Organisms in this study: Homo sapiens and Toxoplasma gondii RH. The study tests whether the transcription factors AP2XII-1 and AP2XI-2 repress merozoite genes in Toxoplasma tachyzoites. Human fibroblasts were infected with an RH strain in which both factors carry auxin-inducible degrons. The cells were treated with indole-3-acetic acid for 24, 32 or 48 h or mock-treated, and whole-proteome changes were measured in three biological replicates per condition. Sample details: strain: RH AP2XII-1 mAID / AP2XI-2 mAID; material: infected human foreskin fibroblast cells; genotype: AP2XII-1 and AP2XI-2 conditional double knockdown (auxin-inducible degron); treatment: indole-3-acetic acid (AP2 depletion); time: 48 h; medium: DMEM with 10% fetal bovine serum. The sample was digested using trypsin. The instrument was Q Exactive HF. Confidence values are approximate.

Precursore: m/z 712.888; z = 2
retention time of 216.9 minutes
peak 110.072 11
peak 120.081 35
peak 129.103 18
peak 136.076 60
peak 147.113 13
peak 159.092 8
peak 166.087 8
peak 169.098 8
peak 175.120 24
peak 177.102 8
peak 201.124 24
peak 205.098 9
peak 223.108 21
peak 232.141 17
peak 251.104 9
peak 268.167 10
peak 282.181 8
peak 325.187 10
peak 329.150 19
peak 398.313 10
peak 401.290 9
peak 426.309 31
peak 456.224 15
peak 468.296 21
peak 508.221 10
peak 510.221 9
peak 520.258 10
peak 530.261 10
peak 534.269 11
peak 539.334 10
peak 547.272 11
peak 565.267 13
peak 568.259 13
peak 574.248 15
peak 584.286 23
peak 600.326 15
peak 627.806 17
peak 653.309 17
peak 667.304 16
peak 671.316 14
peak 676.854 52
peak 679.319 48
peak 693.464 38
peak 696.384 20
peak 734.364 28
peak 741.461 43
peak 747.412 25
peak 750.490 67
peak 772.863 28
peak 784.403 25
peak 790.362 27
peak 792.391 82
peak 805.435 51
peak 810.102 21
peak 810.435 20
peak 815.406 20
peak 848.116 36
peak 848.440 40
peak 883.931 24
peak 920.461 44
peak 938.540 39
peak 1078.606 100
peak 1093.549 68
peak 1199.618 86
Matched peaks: imm(F) 120.081; imm(Y) 136.076; y1 166.087; internal PAV 268.167; internal ALP 282.181; internal PAVG 325.187; y2 329.150; a4 398.313; b4 426.309; b7 693.464; b8 750.490; b12-H2O 1078.606
Candidate: KLALPAVGMGASYF
Conf.: 90%
Alternative assignments: none in contention
Elemental formula: C67H105N15O17S
Monoisotopic mass: 1423.7534 Da
Bond coverage: 5 of 13
Protein match: Dense granule protein 7 (GRA7, O00933)
Location: 142-155
Species: Toxoplasma gondii
Precursor neutral mass: 1423.761 Da
Cleavage: one end was not made by the enzyme